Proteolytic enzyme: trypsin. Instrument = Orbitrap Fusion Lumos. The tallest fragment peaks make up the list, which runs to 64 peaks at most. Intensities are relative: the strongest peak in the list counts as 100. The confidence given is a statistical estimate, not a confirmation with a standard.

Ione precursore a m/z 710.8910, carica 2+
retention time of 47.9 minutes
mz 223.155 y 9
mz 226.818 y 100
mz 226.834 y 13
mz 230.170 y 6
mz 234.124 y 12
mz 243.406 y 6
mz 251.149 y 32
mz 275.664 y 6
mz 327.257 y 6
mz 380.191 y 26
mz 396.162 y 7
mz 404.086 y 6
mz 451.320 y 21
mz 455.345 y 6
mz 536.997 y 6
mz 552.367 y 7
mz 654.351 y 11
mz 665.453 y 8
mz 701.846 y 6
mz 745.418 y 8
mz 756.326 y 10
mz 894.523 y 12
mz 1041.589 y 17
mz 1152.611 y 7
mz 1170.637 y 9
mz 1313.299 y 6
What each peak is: 251.149 (b2), 380.191 (b3), 451.320 (y1), 1041.589 (y7), 894.523 (y6), 654.351 (y9++), 756.326 (b7), 1170.637 (y8), 223.155 (a2), 665.453 (y3), 1152.611 (y8-H2O), 552.367 (y2)
Peptide candidates: {"LHEFGGDITK[TMTpro]": 0.99}
Mods: a TMTpro tag on K10 | Error: -0.6 ppm | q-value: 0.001